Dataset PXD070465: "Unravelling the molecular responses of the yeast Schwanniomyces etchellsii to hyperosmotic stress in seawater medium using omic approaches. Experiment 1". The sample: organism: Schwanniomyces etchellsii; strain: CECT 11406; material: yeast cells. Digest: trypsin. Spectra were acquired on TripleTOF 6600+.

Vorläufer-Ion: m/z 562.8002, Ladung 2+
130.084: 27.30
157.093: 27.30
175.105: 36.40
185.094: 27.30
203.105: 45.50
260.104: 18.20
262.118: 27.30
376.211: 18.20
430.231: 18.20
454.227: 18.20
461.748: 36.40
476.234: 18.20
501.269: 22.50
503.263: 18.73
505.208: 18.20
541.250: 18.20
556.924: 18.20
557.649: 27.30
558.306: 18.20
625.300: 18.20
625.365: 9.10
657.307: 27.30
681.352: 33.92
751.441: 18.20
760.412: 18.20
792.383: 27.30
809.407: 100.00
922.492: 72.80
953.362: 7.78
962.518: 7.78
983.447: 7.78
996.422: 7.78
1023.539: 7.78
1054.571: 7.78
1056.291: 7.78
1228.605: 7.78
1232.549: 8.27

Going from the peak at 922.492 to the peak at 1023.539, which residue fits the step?
Between the peaks lies a gap of 101.047, matching threonine (T), for which the residue mass is 101.048.

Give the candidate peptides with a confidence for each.
TTLQNLGYSK, 99%

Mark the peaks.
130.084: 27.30 [y1-NH3]
157.093: 27.30 [?]
175.105: 36.40 [a2]
185.094: 27.30 [?]
203.105: 45.50 [?]
260.104: 18.20 [?]
262.118: 27.30 [?]
376.211: 18.20 [?]
430.231: 18.20 [?]
454.227: 18.20 [y4]
461.748: 36.40 [y8 2+]
476.234: 18.20 [?]
501.269: 22.50 [?]
503.263: 18.73 [y9-H2O 2+]
505.208: 18.20 [?]
541.250: 18.20 [?]
556.924: 18.20 [?]
557.649: 27.30 [?]
558.306: 18.20 [?]
625.300: 18.20 [?]
625.365: 9.10 [?]
657.307: 27.30 [?]
681.352: 33.92 [y6]
751.441: 18.20 [?]
760.412: 18.20 [?]
792.383: 27.30 [y7-NH3]
809.407: 100.00 [y7]
922.492: 72.80 [y8]
953.362: 7.78 [?]
962.518: 7.78 [?]
983.447: 7.78 [?]
996.422: 7.78 [?]
1023.539: 7.78 [y9]
1054.571: 7.78 [?]
1056.291: 7.78 [?]
1228.605: 7.78 [?]
1232.549: 8.27 [?]

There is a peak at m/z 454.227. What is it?
The annotation at m/z 454.227 is y4, which stands for the last 4 residues (GYSK), charge 1+.

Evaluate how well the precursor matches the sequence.
The calculated m/z equals 562.8009; accordingly, the error equals -1.3 ppm.

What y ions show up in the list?
y4, y6, y7, y8 and y9.

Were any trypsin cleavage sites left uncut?
It has none.